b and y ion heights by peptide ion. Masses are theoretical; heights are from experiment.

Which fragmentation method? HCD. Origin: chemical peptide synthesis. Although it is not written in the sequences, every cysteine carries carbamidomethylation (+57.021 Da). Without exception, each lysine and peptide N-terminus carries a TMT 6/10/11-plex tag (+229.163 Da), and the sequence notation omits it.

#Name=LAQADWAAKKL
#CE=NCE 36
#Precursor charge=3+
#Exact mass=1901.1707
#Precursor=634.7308
#m/z	Relative	label
132.102	4	y1
343.254	31	b1
414.291	17	b2
423.812	7	y3^2
459.331	11	y4^2
489.360	11	y2
494.850	14	y5^2
542.350	16	b3
587.889	100	y6^2
613.387	15	b4
645.403	8	y7^2
680.921	13	y8^2
707.416	10	b9^2
728.414	66	b5
744.951	8	y9^2
780.469	37	y10^2
846.618	5	y3
914.493	5	b6
917.655	10	y4
985.530	3	b7
988.692	4	y5
$$$$

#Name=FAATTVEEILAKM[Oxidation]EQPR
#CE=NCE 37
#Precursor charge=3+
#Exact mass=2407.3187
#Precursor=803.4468
#m/z	Relative	label
175.119	29	y1
272.172	71	y2
377.239	100	b1
400.230	71	y3
448.276	57	b2
519.313	71	b3
529.273	29	y4
620.361	57	b4
721.408	86	b5
730.411	29	y10^2
820.477	57	b6
867.016	57	b12^2
949.519	71	b7
1016.551	14	y16^2
1078.562	71	b8
1104.603	14	y7
1191.646	14	b9
1304.730	14	b10
$$$$

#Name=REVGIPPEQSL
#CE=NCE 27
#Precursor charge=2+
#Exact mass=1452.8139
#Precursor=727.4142
#m/z	Relative	label
132.102	2	y1
219.134	6	y2
347.193	3	y3
386.271	2	b1
392.748	1	b5^2
441.274	10	b6^2
489.800	3	b7^2
515.314	2	b2
554.322	21	b8^2
573.288	5	y5
614.382	3	b3
618.351	38	b9^2
661.867	27	b10^2
670.341	100	y6
784.488	75	b5
881.541	3	b6
939.515	1	y9
1107.636	6	b8
1235.695	2	b9
$$$$

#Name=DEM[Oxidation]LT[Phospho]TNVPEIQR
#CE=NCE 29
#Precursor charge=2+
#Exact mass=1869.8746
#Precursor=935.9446
#m/z	Relative	label
175.119	5	y1
303.178	2	y2
345.197	7	b1
416.262	5	y3
474.240	6	b2
621.275	2	b3
642.357	20	y5
734.359	3	b4
741.425	4	y6
855.468	100	y7
956.516	13	y8
1229.532	3	b8
$$$$

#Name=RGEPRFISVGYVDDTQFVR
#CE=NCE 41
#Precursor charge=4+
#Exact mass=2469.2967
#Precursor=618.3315
#m/z	Relative	label
175.119	88	y1
274.187	23	y2
275.835	4	b5^3
286.671	7	b3^2
386.271	12	b1
391.563	8	b8^3
413.248	13	b5^2
421.256	45	y3
424.586	6	b9^3
443.293	2	b2
443.593	20	b10^3
486.782	4	b6^2
497.947	2	b11^3
543.325	11	b7^2
549.314	31	y4
569.312	11	b13^3
572.335	50	b3
586.841	20	b8^2
636.375	19	b9^2
650.362	69	y5
664.885	100	b10^2
746.417	25	b11^2
765.389	31	y6
853.465	5	b13^2
880.416	48	y7
910.978	4	b14^2
979.484	7	y8
$$$$

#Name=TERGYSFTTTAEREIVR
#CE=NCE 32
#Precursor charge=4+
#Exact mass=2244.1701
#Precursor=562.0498
#m/z	Relative	label
175.119	100	y1
274.187	9	y2
308.684	41	b3^2
331.218	6	b1
336.711	56	y5^2
387.271	19	y3
401.233	3	y6^2
418.727	4	b5^2
436.751	5	y7^2
460.260	14	b2
462.243	20	b6^2
487.275	10	y8^2
516.314	25	y4
535.777	25	b7^2
537.799	28	y9^2
577.295	30	b13^3
586.301	22	b8^2
588.323	49	y10^2
595.980	19	y15^3
620.309	28	b14^3
636.825	18	b9^2
638.994	3	y16^3
658.004	30	b15^3
661.857	26	y11^2
687.349	15	b10^2
691.027	43	b16^3
705.373	32	y12^2
722.867	11	b11^2
786.904	7	y13^2
787.388	14	b12^2
815.415	15	y14^2
957.987	2	y16^2
986.502	2	b15^2
$$$$

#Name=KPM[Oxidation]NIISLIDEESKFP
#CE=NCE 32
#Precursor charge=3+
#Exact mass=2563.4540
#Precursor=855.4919
#m/z	Relative	label
116.071	9	y1
263.139	18	y2
294.218	12	b1^2
473.283	18	b4^2
529.825	82	b5^2
586.367	91	b6^2
587.428	32	b1
620.397	15	y3
629.883	100	b7^2
686.425	59	b8^2
707.429	47	y4
742.967	44	b9^2
800.481	47	b10^2
836.472	38	y5
865.002	18	b11^2
929.523	24	b12^2
965.514	35	y6
1080.541	88	y7
1193.625	29	y8
1306.709	18	y9
1393.741	26	y10
$$$$